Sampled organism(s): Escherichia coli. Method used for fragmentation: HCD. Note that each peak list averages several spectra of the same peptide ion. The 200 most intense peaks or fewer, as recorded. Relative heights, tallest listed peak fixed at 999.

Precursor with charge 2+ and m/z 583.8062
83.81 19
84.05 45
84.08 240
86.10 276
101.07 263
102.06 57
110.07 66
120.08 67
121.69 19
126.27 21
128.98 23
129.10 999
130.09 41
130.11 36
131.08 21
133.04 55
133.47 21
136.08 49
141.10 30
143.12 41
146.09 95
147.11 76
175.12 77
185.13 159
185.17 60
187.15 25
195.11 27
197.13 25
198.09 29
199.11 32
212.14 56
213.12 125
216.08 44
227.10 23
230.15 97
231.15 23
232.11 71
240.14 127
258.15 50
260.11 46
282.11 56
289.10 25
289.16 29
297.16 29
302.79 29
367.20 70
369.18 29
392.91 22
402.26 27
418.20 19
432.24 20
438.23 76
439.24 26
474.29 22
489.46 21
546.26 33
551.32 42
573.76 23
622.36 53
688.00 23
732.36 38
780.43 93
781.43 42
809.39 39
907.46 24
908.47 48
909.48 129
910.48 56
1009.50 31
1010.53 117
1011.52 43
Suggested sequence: (cam)-VTESAALAGYK
Match confidence: near certain
Mods: carbamidomethylation on the N-terminus; Calculated mass: 1165.5979 Da; Explained intensity: 61%; Bond coverage: 8 of 10; Protein: Fructose-1,6-bisphosphatase 1 class 2 (glpX, P0A9C9); Protein positions: 12-22; Taxon: Escherichia coli; Order taken from the database: S4-A5, G9-Y10
Annotation:
mz,ion
84.05,E-H2O immonium
84.08,K-NH3 immonium
86.10,L/I immonium
102.06,E immonium
129.10,a1+
130.09,y1-NH3+
130.11,a1+ isotope
136.08,Y immonium
147.11,y1+
185.13,internal AL
230.15,a2+
231.15,a2+ isotope
240.14,b2-H2O+
258.15,b2+
367.20,y3+
369.18,b3-H2O+
438.23,y4+
439.24,y4+ isotope
551.32,y5+
622.36,y6+
780.43,y8+
781.43,y8+ isotope
909.48,y9+
910.48,y9+ isotope
1010.53,y10+
1011.52,y10+ isotope